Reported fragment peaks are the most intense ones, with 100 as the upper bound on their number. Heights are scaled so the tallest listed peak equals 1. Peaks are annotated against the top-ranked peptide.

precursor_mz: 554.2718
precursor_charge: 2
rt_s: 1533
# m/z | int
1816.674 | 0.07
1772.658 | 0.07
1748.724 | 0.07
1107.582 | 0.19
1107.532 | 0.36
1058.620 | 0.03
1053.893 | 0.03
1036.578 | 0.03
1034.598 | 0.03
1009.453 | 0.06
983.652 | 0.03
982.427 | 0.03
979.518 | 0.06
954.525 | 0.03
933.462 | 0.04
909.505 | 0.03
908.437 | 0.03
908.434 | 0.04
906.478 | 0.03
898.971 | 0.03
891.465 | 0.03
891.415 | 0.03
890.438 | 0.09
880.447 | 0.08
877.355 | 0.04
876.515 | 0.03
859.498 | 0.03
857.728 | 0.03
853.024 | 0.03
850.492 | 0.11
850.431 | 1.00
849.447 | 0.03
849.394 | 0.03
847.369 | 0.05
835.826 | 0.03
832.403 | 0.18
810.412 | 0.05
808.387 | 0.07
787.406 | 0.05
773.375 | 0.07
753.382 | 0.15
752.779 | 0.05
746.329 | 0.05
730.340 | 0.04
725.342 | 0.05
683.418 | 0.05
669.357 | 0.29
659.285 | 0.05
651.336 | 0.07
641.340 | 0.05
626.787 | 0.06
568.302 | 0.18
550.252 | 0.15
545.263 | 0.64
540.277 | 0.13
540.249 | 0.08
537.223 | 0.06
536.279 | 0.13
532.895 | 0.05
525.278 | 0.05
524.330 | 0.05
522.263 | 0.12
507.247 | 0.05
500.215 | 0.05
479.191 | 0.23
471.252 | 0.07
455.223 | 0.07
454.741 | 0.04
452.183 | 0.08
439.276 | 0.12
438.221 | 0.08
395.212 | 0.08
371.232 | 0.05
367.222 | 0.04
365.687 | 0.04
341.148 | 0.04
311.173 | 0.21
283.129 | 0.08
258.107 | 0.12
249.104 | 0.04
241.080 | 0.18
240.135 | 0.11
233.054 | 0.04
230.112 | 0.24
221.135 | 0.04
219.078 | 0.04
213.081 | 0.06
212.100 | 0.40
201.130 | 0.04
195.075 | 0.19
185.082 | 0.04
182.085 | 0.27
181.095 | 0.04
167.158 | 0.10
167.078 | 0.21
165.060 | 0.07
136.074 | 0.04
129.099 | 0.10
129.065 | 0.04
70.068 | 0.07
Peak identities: 70.068 imm P; 136.074 imm Y; 230.112 a2; 241.080 b2-NH3; 258.107 b2; 283.129 y2; 311.173 internal PNV; 341.148 internal EPN; 452.183 b4-NH3; 455.223 b8-NH3 2+; 522.263 y4-H2O; 540.277 y4; 545.263 parent-H2O 2+; 550.252 b5-H2O; 669.357 internal PNVKET; 753.382 y6; 808.387 b7-NH3; 850.431 y7; 908.437 b8-H2O; 1107.532 parent
Match: QEPNVKETY (confidence 0.95)
PTMs: none
Molecular formula: C48H74N12O18
Error: +4.2 ppm
Intensity explained: 42%
Bonds covered: 4 of 8
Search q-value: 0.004
Observed mass: 1106.529 Da
Residues the ladder does not order: Q1-E2, N4-V5, K6-E7, T8-Y9

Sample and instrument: Derived from Homo sapiens. Sample details: strain: LCL 721.220; material: B-lymphoblast cell line; genotype: HLA-B*44:02 with tapasin; extract: MHC class I immunoaffinity purified peptides, acid eluted; fraction: 5. The experiment did not involve protease digestion of the sample. The mass spectrometer was TripleTOF 5600.